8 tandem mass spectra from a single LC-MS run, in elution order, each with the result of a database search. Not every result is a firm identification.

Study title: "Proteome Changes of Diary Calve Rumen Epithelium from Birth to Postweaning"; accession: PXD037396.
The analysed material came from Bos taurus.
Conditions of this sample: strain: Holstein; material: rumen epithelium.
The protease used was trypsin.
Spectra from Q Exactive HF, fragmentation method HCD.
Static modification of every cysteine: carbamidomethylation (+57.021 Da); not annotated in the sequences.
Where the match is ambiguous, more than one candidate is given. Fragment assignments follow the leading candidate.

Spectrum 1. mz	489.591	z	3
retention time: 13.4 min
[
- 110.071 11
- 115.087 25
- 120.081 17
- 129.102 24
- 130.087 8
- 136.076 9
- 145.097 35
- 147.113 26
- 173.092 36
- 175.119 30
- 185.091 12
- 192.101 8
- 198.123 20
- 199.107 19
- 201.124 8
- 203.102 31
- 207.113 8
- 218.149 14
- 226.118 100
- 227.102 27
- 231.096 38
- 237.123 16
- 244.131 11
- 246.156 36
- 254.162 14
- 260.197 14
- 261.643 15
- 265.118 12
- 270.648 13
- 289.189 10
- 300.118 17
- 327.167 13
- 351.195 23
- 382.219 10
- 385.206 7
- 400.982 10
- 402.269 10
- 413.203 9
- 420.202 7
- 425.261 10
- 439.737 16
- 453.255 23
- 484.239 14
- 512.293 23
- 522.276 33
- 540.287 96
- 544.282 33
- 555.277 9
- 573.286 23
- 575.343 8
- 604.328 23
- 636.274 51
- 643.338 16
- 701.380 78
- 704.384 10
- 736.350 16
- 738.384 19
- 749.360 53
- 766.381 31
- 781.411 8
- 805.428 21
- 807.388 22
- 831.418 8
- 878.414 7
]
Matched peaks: 147.11 [y1 +K], 218.15 [y2 +A], 289.19 [y3 +A], 145.10 [y3(2+)], 402.27 [y4 +L], 604.33 [y6 +SD], 701.38 [y7 +P], 351.20 [y7(2+)], 254.16 [b2 +RP], 382.22 [b3 +Q], 453.26 [b4 +A], 540.29 [b5 +S], 270.65 [b5(2+)], 766.38 [b7 +PE], 129.10 [y1-18], 130.09 [y1-17], 201.12 [y2-17], 522.28 [b5-18], 261.64 [b5-18(2+)], 749.36 [b7-17], 425.26 [a4], 512.29 [a5], 738.38 [a7], 300.12 [int PSD], 413.20 [int PSDL], 484.24 [int PSDLA], 555.28 [int PSDLAA]
Best hit: RPQASPEPSDLAAK
Match confidence: 99%
Likely also present: TAAYGHFGR (2+), giving 173.09 [b2], 175.12 [y1], 244.13 [b3], 573.29 [y5], 736.35 [y6], 807.39 [y7]

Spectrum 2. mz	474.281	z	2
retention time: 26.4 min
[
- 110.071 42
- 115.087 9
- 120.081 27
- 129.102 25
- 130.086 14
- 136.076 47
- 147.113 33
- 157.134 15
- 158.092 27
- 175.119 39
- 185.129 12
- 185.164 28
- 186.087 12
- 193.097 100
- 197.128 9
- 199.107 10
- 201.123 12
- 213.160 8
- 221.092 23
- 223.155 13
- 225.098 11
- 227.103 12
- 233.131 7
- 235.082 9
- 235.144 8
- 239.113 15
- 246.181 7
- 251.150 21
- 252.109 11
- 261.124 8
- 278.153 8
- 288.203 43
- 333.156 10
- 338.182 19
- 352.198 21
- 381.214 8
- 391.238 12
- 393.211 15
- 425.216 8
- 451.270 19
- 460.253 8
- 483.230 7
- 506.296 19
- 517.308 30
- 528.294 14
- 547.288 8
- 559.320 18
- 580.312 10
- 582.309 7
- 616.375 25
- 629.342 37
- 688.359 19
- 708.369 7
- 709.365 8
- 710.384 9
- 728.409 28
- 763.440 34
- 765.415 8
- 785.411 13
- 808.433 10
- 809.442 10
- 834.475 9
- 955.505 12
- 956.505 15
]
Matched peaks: 147.11 [y1 +K], 517.31 [y4 +QEI], 616.38 [y5 +V], 834.48 [y7 +FA], 559.32 [b5], 688.36 [b6 +E], 129.10 [y1-18], 130.09 [y1-17], 120.08 [F immonium]
Best hit: LFAVQEIK
Match confidence: 55%
Not ruled out: LAFVQEIK (30%); LAASVPYVK (10%)

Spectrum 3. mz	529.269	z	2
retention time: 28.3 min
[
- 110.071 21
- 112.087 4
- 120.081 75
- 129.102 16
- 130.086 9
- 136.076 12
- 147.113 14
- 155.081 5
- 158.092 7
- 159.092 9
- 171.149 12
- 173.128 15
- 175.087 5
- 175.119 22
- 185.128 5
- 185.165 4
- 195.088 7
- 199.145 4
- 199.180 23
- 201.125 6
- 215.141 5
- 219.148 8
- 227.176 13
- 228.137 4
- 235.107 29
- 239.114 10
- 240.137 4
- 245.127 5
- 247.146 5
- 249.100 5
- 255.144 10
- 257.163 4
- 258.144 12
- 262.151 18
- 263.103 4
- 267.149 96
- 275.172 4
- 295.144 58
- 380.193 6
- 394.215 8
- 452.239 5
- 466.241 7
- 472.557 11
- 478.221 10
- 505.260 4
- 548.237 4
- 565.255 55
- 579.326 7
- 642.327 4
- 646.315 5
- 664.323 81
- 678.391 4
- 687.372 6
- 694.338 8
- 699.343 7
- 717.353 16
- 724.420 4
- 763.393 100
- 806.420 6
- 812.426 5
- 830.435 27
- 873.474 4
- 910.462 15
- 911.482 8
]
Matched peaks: 175.12 [y1 +R], 262.15 [y2 +S], 478.22 [y4 +SE], 565.26 [y5 +S], 664.32 [y6 +V], 763.39 [y7 +V], 910.46 [y8 +F], 295.14 [b2 +FF], 394.22 [b3 +V], 158.09 [y1-17], 245.13 [y2-17], 548.24 [y5-17], 646.32 [y6-18], 267.15 [a2], 171.15 [int VV-28], 199.15 [int VV], 219.15 [int FV-28], 247.15 [int FV], 112.09 [R-17 immonium], 120.08 [F immonium]
Best hit: FFVVSSESR
Match confidence: 99%

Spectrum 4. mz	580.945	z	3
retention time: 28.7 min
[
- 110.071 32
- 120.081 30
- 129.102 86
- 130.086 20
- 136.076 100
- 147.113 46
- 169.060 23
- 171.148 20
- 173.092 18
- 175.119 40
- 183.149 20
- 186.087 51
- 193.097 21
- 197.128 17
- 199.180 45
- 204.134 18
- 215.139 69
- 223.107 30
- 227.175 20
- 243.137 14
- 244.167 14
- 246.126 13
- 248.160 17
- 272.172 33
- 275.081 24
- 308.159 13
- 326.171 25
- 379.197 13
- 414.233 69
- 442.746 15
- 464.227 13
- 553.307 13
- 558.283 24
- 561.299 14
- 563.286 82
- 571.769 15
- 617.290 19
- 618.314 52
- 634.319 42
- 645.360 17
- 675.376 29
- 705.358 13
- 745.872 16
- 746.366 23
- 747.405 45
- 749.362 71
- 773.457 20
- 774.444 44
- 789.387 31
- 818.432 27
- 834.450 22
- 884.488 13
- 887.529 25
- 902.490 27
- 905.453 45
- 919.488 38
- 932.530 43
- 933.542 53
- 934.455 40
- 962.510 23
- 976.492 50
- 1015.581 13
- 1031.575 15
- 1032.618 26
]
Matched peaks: 175.12 [y1 +R], 645.36 [y5], 773.46 [y6 +K], 902.49 [y7 +E], 1015.58 [y8 +I], 745.87 [y13(2+)], 789.39 [y14(2+) +S], 884.49 [y7-18], 442.75 [y7-18(2+)], 223.11 [a2], 136.08 [Y immonium]
Best hit: YSGSDDTIEKEDLLR
Match confidence: 99%

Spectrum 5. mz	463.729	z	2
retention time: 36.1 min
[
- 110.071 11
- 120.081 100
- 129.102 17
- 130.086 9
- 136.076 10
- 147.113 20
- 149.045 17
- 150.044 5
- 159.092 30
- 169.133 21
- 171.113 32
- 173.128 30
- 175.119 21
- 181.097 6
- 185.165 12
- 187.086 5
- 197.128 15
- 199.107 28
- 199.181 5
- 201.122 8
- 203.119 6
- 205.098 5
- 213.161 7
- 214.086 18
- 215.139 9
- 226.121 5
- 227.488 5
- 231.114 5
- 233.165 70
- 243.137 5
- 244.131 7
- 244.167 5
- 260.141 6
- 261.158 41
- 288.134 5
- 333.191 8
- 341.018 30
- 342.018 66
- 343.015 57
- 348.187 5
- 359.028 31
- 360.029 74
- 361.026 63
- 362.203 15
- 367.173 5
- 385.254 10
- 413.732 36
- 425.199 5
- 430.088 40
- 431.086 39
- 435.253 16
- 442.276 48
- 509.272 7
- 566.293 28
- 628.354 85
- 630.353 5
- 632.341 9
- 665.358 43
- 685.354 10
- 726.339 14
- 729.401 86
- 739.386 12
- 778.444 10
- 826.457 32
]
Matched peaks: 147.11 [y1 +K], 333.19 [y2 +W], 632.34 [y5 +ADL], 129.10 [y1-18], 130.09 [y1-17], 231.11 [b2-64], 120.08 [F immonium], 159.09 [W immonium]
Best hit: FM[+15.9949]ADLWK
Match confidence: 90%

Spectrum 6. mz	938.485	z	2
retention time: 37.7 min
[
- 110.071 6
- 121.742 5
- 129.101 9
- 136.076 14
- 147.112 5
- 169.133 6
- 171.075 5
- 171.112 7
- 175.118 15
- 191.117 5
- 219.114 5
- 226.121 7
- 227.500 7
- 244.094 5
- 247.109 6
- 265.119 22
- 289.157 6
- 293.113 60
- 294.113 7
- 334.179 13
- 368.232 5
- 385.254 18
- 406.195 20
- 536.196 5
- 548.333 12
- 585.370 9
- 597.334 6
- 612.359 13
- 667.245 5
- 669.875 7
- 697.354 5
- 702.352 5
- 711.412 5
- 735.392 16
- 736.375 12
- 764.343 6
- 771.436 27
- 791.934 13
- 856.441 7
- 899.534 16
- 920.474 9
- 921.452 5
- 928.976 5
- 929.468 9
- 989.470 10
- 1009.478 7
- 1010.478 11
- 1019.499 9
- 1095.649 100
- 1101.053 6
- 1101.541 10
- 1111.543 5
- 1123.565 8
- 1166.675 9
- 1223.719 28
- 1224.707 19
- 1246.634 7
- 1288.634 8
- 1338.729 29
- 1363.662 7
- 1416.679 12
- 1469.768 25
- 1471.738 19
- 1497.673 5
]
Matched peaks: 147.11 [y1 +K], 597.33 [y5], 856.44 [y7 +CV], 1019.50 [y8 +Y], 1246.63 [y10 +NI], 1471.74 [y12 +PQ], 736.38 [y12(2+)], 171.11 [b2 +AV], 334.18 [b3 +Y], 1416.68 [b12], 129.10 [y1-18], 929.47 [precursor-18(2+)], 110.07 [H immonium], 136.08 [Y immonium]
Best hit: AVYAPQNIYCVHVDVK
Match confidence: 90%
Likely also present: YEIMDGAPVKGESIPIR (2+), giving 175.12 [y1], 293.11 [b2], 385.25 [y3], 406.20 [b3], 585.37 [y5], 771.44 [y7], 899.53 [y8], 1095.65 [y10], 1223.72 [y12]

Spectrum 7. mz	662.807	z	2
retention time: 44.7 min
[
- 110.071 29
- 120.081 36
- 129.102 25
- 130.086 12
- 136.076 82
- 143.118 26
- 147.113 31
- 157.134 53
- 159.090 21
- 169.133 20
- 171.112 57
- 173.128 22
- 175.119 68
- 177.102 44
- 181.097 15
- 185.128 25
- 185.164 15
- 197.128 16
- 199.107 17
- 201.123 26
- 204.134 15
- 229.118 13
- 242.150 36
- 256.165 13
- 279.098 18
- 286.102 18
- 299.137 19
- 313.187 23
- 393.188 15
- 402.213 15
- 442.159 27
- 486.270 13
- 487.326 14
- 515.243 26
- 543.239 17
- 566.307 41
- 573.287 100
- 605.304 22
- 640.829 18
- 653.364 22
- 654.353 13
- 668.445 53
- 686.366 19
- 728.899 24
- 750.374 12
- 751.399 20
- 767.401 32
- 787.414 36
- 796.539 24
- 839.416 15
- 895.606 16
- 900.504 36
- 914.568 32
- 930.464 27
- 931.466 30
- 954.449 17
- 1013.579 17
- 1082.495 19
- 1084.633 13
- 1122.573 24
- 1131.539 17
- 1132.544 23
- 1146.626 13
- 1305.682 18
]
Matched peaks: 175.12 [y1 +R], 566.31 [y4 +PFF], 839.42 [y6 +CI], 954.45 [y7 +D], 1082.50 [y8 +Q], 120.08 [F immonium]
Best hit: NQQDCIPFFR
Match confidence: 90%
Likely also present: AVAALLTIPEAEK (2+), giving 147.11 [y1], 171.11 [b2], 242.15 [b3], 313.19 [b4], 573.29 [y5], 686.37 [y6], 787.41 [y7], 900.50 [y8], 1013.58 [y9]

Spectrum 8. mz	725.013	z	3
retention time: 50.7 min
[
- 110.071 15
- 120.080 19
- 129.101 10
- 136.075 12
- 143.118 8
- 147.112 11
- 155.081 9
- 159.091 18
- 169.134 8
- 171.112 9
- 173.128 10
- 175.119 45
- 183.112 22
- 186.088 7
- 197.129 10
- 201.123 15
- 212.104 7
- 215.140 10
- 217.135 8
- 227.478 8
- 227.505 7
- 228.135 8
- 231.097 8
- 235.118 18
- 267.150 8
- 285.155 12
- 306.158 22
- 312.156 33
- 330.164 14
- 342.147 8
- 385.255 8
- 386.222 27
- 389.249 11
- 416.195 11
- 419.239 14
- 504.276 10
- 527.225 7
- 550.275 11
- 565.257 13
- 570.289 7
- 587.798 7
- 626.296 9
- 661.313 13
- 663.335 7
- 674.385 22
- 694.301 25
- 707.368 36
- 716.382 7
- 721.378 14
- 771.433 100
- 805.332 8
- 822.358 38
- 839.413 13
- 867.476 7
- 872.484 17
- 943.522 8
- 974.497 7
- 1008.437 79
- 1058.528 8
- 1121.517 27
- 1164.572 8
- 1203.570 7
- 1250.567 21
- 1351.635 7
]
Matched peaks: 175.12 [y1 +R], 389.25 [y3 +LT], 504.28 [y4 +D], 674.39 [y6 +GI], 771.43 [y7 +P], 386.22 [y7(2+)], 872.48 [y8 +T], 943.52 [y9 +A], 342.15 [b3 +[-17.0265]-QMV], 527.23 [b5 +GQ], 626.30 [b6 +V], 839.41 [b8 +NV], 285.16 [int VGQ], 312.16 [int DLT-18], 330.16 [int DLT], 416.20 [int MVGQ]
Best hit: [-17.0265]-QMVGQVNVEM[+15.9949]DATPGIDLTR
Match confidence: 99%